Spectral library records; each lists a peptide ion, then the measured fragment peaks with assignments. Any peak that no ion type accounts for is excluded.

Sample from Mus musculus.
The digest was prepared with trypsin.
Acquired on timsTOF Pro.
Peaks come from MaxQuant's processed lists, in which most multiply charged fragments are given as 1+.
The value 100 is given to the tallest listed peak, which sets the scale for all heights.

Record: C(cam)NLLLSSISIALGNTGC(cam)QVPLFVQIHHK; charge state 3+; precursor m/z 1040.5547
2506.317,100 <y23+>
2219.172,82 <y20+>
388.163,68 <b3+>
2619.401,66 <y24+>
1118.644,54 <y9+>
2019.055,51 <y18+>
614.331,43 <b5+>
2419.289,43 <y22+>
1834.934,32 <y16+>
2732.489,30 <y25+>
2332.248,26 <y21+>
1948.021,22 <y17+>
275.079,19 <b2+>
662.372,17 <y5+>
883.467,13 <b8-H2O+>
684.342,11 <b6-NH3+>
597.306,11 <b5-NH3+>
2845.562,11 <y26+>
770.387,8 <b7-H2O+>
1777.915,7 <y15+>
Probability: 99%